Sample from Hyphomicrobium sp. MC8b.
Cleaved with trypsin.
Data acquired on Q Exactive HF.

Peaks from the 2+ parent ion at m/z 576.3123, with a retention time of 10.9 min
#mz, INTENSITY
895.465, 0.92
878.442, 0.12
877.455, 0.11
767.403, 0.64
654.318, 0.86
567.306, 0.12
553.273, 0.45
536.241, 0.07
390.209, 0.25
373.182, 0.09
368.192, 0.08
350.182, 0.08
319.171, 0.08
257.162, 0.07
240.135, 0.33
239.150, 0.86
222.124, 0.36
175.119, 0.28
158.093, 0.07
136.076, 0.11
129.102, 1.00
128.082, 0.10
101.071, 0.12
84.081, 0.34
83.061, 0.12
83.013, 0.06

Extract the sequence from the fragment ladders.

The neutral mass is 1150.610 Da for the 2+ precursor at m/z 576.3123.

In the y series, reading runs from the C-terminus and begins at water plus a proton (19.018):
y1 175.119: +156.101 = R
y3 319.171: +144.052 = a mass that would fit G + S
y4 390.209: +71.038 = A
y5 553.273: +163.064 = Y
y6 654.318: +101.045 = T
y7 767.403: +113.085 = L/I
y8 895.465: +128.062 = Q
How far from the last y ion to MH+? 256.15 = a mass that would fit K + Q

Together the steps give <gap 256.15>QLTYA<gap 144.052>R, with each open stretch written as its mass. Any L could be I.

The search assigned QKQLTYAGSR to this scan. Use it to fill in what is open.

256.15 = QK (calculated 256.154)
144.052 = GS (calculated 144.053)
Whole peptide: calculated 1150.609 Da, measured 1150.610.

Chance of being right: 0.99
Ion assignments: 84.081: immonium K-NH3, 101.071: a1, 136.076: immonium Y, 158.093: y1-NH3, 175.119: y1, 239.150: b2-H2O, 240.135: b2-NH3, 257.162: b2, 319.171: y3, 368.192: b3-NH3, 373.182: y4-NH3, 390.209: y4, 536.241: y5-NH3, 553.273: y5, 567.306: prec-H2O²⁺, 654.318: y6, 767.403: y7, 877.455: y8-H2O, 878.442: y8-NH3, 895.465: y8